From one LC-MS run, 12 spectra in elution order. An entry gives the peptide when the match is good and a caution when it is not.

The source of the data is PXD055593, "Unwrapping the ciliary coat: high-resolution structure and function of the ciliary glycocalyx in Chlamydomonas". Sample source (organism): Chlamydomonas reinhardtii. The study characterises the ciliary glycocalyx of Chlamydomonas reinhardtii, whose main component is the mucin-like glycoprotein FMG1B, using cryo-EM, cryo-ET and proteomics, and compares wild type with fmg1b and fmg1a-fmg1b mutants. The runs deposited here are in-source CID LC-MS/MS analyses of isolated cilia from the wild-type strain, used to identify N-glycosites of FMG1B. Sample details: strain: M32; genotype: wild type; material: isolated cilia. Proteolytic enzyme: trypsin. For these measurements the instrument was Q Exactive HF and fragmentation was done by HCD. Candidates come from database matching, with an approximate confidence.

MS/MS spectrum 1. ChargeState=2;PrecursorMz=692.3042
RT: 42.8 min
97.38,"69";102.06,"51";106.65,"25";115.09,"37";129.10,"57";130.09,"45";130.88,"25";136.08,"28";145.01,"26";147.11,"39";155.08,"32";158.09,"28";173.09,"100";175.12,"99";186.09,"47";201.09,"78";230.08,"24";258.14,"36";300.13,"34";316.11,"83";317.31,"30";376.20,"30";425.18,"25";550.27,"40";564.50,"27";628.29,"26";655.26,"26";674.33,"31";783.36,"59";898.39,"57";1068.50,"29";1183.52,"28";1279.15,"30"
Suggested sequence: AEDAVDAAAASNEK and a sodium ion in place of a proton (+21.982 Da), position not fixed by the fragments, 40%
Marked peaks: Imm-E = 102.06, y1-H2O = 129.10, y1-NH3 = 130.09, y1 = 147.11, a2 = 173.09, b2 = 201.09, b3 = 316.11, y8 = 783.36, y9 = 898.39, y11 = 1068.50, y12 = 1183.52

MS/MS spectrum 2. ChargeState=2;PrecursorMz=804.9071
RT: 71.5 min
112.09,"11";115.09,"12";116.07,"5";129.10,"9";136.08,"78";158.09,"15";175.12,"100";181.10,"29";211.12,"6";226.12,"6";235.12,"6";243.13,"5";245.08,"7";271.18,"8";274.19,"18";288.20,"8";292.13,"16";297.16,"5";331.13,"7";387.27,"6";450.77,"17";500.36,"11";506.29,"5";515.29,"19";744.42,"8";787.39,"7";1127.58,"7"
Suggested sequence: YQTADERDEIVLR at M+1, 99%
Marked peaks: Imm-R-NH3 = 112.09, Imm-Y = 136.08, y1-NH3 = 158.09, y1 = 175.12, int EI = 243.13, int DE = 245.08, y2-NH3 = 271.18, y2 = 288.20, b2 = 292.13, y3 = 387.27, y7++ = 450.77, y4 = 500.36, y8-H2O++ = 506.29, y8++ = 515.29, y6 = 744.42, y9-NH3 = 1127.58

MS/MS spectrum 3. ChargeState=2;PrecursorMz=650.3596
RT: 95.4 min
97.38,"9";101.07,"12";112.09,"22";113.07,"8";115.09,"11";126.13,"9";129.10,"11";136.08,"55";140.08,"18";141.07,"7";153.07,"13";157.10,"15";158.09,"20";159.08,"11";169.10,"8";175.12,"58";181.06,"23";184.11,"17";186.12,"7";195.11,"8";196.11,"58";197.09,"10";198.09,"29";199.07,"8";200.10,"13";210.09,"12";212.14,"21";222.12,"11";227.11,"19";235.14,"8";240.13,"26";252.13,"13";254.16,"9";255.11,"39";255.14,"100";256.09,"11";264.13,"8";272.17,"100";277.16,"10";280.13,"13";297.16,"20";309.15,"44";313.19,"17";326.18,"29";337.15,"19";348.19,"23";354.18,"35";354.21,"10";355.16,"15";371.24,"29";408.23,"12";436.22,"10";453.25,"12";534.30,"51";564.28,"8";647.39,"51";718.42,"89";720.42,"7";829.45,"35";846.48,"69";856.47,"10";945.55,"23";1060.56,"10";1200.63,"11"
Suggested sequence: VGTN(-nh3)VQALYVPR, 75%
Marked peaks: Imm-Q = 101.07, Imm-R-NH3 = 112.09, a2 = 129.10, Imm-Y = 136.08, int GT-H2O = 141.07, b2 = 157.10, y1-NH3 = 158.09, int GT = 159.08, int N(-nh3)V-CO = 169.10, y1 = 175.12, int TN(-nh3)-H2O = 181.06, int N(-nh3)V = 197.09, int TN(-nh3) = 199.07, int QA = 200.10, b3-H2O = 240.13, y2-H2O = 254.16, y2-NH3 = 255.14, int GTN(-nh3) = 256.09, y2 = 272.17, int LY = 277.16, int QAL = 313.19, b4-H2O = 337.15, int ALY = 348.19, y3-NH3 = 354.21, b4 = 355.16, y3 = 371.24, b5-H2O = 436.22, y4 = 534.30, b6-H2O = 564.28, y5 = 647.39, y6 = 718.42, y7-NH3 = 829.45, y7 = 846.48, y8 = 945.55, y11 = 1200.63

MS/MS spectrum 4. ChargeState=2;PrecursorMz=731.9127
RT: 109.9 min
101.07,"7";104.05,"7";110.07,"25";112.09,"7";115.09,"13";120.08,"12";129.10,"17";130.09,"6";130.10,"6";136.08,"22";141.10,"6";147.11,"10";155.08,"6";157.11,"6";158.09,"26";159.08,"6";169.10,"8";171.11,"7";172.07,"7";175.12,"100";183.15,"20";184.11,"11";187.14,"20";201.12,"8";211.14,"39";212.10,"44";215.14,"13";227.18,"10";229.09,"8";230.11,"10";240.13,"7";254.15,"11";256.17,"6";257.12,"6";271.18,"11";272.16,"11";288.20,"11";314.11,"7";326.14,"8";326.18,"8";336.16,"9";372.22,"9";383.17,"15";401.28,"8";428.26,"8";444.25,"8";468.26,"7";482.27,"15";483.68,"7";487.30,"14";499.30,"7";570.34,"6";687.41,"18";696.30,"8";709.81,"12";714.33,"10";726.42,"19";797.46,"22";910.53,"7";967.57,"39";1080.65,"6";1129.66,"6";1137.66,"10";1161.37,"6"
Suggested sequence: PNNGIGLAGVAPNLR, 99%
Marked peaks: Imm-R-NH3 = 112.09, int AP-CO = 141.10, y1-H2O = 157.11, y1-NH3 = 158.09, int AP = 169.10, int GI = 171.11, int NG = 172.07, y1 = 175.12, a2 = 184.11, b2 = 212.10, int NN = 229.09, y2-NH3 = 271.18, y2 = 288.20, b3 = 326.14, b4 = 383.17, y4-NH3 = 482.27, y4 = 499.30, y5 = 570.34, y7 = 726.42, y8 = 797.46, y9 = 910.53, y10 = 967.57, y11 = 1080.65, y12 = 1137.66

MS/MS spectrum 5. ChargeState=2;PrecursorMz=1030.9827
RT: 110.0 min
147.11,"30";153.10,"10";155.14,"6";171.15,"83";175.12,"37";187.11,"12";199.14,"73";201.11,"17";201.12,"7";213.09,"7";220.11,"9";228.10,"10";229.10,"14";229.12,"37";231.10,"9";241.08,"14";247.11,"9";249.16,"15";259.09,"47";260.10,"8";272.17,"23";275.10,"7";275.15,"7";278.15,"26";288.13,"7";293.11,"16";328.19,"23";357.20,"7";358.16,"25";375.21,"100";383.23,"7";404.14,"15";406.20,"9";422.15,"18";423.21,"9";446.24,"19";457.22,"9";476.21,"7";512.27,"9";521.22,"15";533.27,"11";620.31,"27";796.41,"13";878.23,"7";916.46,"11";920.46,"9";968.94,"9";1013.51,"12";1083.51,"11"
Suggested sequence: VVEEYLEDYNSVSSAPMK at M+1, 99%
Marked peaks: y1 = 147.11, a2 = 171.15, int SV = 187.11, b2 = 199.14, int PM-CO = 201.11, int VE-CO = 201.12, int PM = 229.10, int VE = 229.12, int EE-CO = 231.10, int EE-H2O = 241.08, int EE = 259.09, int EY-H2O = 275.10, y2 = 278.15, int EY = 293.11, b3 = 328.19, int VEE = 358.16, y3 = 375.21, int EEY-H2O = 404.14, int EYL = 406.20, int EEY = 422.15, y4 = 446.24, b4 = 457.22, int VEEY = 521.22, y5 = 533.27, y6 = 620.31, y10 = 1083.51

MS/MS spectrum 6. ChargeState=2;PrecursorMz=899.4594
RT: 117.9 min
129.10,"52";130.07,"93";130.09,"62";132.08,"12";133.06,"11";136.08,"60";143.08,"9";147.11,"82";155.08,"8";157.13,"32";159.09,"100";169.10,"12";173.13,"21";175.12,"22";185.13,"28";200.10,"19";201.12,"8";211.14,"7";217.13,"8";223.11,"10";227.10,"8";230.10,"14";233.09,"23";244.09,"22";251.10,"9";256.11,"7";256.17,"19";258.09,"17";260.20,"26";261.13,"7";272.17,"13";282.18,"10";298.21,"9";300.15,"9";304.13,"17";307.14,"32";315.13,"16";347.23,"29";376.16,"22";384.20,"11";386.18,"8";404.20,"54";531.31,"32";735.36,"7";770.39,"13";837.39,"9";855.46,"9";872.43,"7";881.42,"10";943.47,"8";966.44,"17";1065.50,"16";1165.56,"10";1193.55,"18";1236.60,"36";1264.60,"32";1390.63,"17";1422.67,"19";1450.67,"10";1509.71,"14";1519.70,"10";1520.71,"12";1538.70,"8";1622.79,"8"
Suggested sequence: YSAPFRDEVQAWSIK at M+1, 99%
Marked peaks: y1-H2O = 129.10, y1-NH3 = 130.09, Imm-Y = 136.08, y1 = 147.11, Imm-W = 159.09, int AP = 169.10, int SI-CO = 173.13, int QA = 200.10, int SI = 201.12, a2 = 223.11, b2-H2O = 233.09, b2 = 251.10, y2 = 260.20, b3-H2O = 304.13, y3 = 347.23, b7 = 837.39, b9 = 1065.50, a10 = 1165.56, b10 = 1193.55, a11 = 1236.60, b11 = 1264.60, a12 = 1422.67, b12 = 1450.67, b13-H2O = 1519.70, b13-H2O isotope = 1520.71

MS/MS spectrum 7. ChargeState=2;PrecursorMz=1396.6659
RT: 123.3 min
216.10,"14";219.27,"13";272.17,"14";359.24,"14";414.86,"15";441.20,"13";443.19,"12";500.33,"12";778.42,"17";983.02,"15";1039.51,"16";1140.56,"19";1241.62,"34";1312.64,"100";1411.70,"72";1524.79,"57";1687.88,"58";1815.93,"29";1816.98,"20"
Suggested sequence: ASNTDSANTDKYLVATTSSSGQAYIAR, 90%
Marked peaks: int NT = 216.10, y3 = 359.24, y7 = 778.42, y10 = 1039.51, y11 = 1140.56, y12 = 1241.62, y13 = 1312.64, y14 = 1411.70, y15 = 1524.79, y16 = 1687.88, y17 = 1815.93

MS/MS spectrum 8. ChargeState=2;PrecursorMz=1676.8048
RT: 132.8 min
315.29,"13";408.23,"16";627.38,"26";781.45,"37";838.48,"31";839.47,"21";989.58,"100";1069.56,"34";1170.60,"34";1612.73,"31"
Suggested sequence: TLENEGAFTLSMGSSNAPTSSVTGSSGPGGPVNLK at M+1, 25%; or TLENEGAFTLSMGSSN(deam)APTSSVTGSSGPGGPVNLK, 20%; or TLEN(deam)EGAFTLSMGSSNAPTSSVTGSSGPGGPVNLK, 15%
The 1 Da shift has two readings: isotope or deamidation.
Marked peaks under the best match: y6 = 627.38, y8 = 781.45, y9 = 838.48, y12 = 1069.56, y13 = 1170.60

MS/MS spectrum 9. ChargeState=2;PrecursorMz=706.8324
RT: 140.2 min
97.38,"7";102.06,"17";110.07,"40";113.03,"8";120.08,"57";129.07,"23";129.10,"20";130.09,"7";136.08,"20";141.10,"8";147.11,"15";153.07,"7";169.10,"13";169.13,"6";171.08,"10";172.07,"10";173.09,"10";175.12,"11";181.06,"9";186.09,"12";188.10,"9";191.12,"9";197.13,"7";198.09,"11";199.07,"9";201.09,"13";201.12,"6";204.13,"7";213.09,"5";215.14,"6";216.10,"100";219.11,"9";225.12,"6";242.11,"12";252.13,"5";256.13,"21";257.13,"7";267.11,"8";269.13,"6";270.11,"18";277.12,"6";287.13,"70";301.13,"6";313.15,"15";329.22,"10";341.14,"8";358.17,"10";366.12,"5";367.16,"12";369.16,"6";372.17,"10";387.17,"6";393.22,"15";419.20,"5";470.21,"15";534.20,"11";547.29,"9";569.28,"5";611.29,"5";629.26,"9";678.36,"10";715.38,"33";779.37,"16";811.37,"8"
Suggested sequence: TNAAFEPASMM(ox)VK, 90%; or TNAAFEPASM(ox)MVK, 10%
The peaks do not settle the modification site.
Marked peaks under the best match: Imm-E = 102.06, Imm-F = 120.08, y1-H2O = 129.10, y1-NH3 = 130.09, y1 = 147.11, a2 = 188.10, b2-H2O = 198.09, b2-NH3 = 199.07, b2 = 216.10, int PAS = 256.13, int NAA = 257.13, b3-H2O = 269.13, b3-NH3 = 270.11, b3 = 287.13, y3-CH4SO = 329.22, b4-NH3 = 341.14, b4 = 358.17, int SMM(ox) = 366.12, int PASM = 387.17, y3 = 393.22, int PASMM(ox) = 534.20, y5-CH4SO = 547.29, y5 = 611.29, y7-CH4SO = 715.38, y7 = 779.37

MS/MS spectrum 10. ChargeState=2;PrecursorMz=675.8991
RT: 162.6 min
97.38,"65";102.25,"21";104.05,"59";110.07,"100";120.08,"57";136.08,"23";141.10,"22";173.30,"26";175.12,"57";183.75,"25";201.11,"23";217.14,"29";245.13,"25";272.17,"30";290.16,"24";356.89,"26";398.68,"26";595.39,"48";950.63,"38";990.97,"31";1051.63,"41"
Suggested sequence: MPATELIPLLPR, 45%
Marked peaks: Imm-M = 104.05, y1 = 175.12, a2 = 201.11, y2 = 272.17, y5 = 595.39, y9 = 1051.63

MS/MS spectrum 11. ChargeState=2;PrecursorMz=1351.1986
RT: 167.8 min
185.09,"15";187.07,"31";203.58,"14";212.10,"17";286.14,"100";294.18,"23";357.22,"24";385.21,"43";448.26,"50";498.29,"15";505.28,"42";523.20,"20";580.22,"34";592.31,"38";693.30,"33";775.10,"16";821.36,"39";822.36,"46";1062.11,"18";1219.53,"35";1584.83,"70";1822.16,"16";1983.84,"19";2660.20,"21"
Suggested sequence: GEVVILNEFDPDRTPLEALSGPGFK at M+1, 65%; or GEVVILN(deam)EFDPDRTPLEALSGPGFK, 25%
The 1 Da shift has two readings: isotope or deamidation.
Marked peaks under the best match: b2 = 187.07, int GPG = 212.10, b3 = 286.14, y2 = 294.18, a4 = 357.22, b4 = 385.21, y4 = 448.26, b5 = 498.29, y5 = 505.28, y6 = 592.31, y15 = 1584.83

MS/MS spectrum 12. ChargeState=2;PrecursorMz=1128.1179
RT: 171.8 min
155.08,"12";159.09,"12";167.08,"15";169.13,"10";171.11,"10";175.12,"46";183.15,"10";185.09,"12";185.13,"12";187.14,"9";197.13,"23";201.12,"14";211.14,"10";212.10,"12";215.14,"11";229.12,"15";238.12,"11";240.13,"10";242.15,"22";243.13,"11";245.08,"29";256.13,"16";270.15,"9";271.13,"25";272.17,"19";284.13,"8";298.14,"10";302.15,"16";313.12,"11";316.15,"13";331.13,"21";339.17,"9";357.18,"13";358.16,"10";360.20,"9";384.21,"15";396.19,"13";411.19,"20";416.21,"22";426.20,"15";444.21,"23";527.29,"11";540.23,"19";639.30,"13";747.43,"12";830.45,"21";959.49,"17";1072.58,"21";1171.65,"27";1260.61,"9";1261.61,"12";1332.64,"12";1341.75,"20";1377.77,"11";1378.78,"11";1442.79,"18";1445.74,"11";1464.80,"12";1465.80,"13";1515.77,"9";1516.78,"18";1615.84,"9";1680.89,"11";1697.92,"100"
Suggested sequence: SDIAGLPSATGIVLETIQQANR at M+1, 99%
Marked peaks: y1 = 175.12, int PSA-H2O = 238.12, int IAG = 242.15, int PSA = 256.13, b3-H2O = 298.14, b3 = 316.15, int DIAG = 357.18, y3 = 360.20, a5 = 416.21, b5-H2O = 426.20, b5 = 444.21, int PSATGI = 527.29, y7 = 830.45, y8 = 959.49, y9 = 1072.58, y10 = 1171.65, y12 = 1341.75, y13 = 1442.79, y16-NH3 = 1680.89, y16 = 1697.92